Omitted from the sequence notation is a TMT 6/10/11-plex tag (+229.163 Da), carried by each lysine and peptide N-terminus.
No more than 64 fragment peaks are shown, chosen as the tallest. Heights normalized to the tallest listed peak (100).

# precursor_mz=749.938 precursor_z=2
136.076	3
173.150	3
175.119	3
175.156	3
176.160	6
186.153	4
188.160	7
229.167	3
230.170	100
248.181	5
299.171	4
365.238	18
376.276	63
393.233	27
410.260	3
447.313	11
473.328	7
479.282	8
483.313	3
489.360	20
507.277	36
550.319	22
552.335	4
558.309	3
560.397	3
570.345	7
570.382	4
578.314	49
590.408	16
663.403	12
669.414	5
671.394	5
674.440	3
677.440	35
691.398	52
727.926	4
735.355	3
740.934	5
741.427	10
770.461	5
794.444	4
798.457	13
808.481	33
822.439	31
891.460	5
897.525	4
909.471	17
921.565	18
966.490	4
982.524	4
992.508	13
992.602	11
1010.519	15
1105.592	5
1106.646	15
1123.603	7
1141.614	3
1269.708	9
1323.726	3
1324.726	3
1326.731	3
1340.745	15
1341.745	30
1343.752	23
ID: YNALMSTIK, near certain
Chemical formula: C62[13C]8H117N13[15N]2O18S; Calculated monoisotopic mass: 1497.8631 Da; Explained intensity: 76%; Bonds covered: 8 of 8; Taxon: Drosophila melanogaster; Measured neutral mass: 1497.861 Da; Stretches of unproven order: none
Ions assigned: 136.076 (imm(Y)) | 230.170 (cleaved tag) | 299.171 (int(NAL)) | 365.238 (a1+) | 376.276 (y1+) | 393.233 (b1+) | 479.282 (a2+) | 489.360 (y2+) | 507.277 (b2+) | 550.319 (a3+) | 578.314 (b3+) | 590.408 (y3+) | 663.403 (a4+) | 677.440 (y4+) | 691.398 (b4+) | 740.934 (precursor-H2O++) | 741.427 (precursor-NH3++) | 794.444 (a5+) | 808.481 (y5+) | 822.439 (b5+) | 891.460 (b6-H2O+) | 909.471 (b6+) | 921.565 (y6+) | 982.524 (a7+) | 992.508 (b7-H2O+) | 992.602 (y7+) | 1010.519 (b7+) | 1105.592 (b8-H2O+) | 1106.646 (y8+) | 1123.603 (b8+)

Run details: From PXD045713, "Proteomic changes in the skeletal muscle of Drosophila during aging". Sampled organism(s): Drosophila melanogaster. Experimental condition: run type: fraction series; strain: w1118; material: thorax (skeletal muscle), male; mixed conditions: age 1 week and 8 weeks; fraction: 12. Cleavage enzyme: trypsin. MS/MS on Orbitrap Fusion, fragmentation by HCD.